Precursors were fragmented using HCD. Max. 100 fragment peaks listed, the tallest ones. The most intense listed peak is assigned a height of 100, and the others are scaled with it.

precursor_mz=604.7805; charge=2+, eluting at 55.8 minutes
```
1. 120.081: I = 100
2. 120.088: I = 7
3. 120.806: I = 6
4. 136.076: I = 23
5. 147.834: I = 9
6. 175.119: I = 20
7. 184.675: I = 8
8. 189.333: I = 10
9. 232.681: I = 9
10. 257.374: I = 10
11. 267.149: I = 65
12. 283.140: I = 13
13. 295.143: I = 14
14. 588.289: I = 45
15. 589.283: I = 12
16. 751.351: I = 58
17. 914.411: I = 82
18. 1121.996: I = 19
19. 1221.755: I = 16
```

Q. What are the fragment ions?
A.
175.119  y1
588.289  y4
751.351  y5
914.411  y6
295.143  b2
267.149  a2
120.081  immonium F
136.076  immonium Y

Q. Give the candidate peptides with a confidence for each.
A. FFYYFEHR
Certainty: 99%
Close rivals: none

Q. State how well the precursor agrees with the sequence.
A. We calculate m/z 604.7798, so the error is +1.1 ppm.

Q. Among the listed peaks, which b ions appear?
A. b2.